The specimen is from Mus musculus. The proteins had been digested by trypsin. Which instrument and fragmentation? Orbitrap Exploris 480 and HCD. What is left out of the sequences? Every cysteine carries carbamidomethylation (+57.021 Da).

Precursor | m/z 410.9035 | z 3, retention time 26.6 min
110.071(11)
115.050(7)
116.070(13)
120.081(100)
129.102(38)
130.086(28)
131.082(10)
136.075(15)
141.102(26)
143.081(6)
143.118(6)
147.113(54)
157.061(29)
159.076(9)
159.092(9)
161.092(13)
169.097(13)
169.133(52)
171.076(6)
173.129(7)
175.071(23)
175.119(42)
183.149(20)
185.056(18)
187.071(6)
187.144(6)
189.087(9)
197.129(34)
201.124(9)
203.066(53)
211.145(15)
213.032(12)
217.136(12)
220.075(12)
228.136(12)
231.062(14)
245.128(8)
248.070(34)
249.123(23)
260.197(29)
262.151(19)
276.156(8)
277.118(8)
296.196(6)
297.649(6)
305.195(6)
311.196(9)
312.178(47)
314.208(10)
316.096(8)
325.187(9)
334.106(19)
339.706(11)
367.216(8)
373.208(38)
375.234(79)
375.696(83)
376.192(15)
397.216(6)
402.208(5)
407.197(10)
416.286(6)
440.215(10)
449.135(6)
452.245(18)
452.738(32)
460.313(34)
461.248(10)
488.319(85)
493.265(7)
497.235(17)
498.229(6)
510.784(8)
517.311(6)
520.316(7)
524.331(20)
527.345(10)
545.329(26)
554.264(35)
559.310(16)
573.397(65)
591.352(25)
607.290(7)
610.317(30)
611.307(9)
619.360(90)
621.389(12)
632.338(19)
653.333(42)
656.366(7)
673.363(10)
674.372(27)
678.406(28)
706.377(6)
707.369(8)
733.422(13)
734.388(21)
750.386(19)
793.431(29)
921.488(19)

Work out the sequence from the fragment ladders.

With a charge of 3+, the precursor at m/z 410.9035 amounts to 1229.689 Da as a neutral molecule.

The y-ion series, read from the C-terminus, with a start of 19.018 (water plus a proton):
y1 175.119: +156.101 = R
y2 312.178: +137.059 = H
y4 524.331: +212.153 = a gap (could be L/I + V, in either order)
y5 621.389: +97.058 = P
y6 678.406: +57.017 = G
y7 793.431: +115.025 = possibly D
y8 921.488: +128.057 = Q
Remainder from the last y ion to MH+: 309.21 = an unresolved gap

b ladder as read from the N-terminus, with a proton (1.007) as the base:
b2 211.145: +210.138 = a gap (could be L/I + P, in either order)
b? 610.317: +399.172 = an unresolved gap
b? 707.369: +97.052 = P

Given the precursor mass, the b ion at 211.145 and the y ion at 921.488 break bonds that are 99.07 apart: V

Reading, N- to C-terminus: {210.138}VQ{115.025}GP{212.153}HR (unresolved stretches are given as masses).

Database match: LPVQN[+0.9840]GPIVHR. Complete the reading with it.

LP weighs 210.137, for the gap of 210.138.
N[+0.9840] weighs 115.027, for the gap of 115.025.
IV weighs 212.152, for the gap of 212.153.
The whole peptide comes to 1229.688 Da, against 1229.689 measured.

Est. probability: 99%
Explained peaks: imm. H (110.071) | y(1) (175.119) | a(2) (183.149) | b(2) (211.145) | y(5)^2 (311.196) | y(2) (312.178) | y(6)^2 (339.706) | y(10)^3 (373.208) | y(7)^2 (397.216) | y(8)-NH3^2 (452.738) | y(8)^2 (461.248) | y(9)^2 (510.784) | y(4) (524.331) | y(10)^2 (559.310) | b(6) (610.317) | y(5) (621.389) | y(6) (678.406) | b(7) (707.369) | y(7) (793.431) | y(8) (921.488)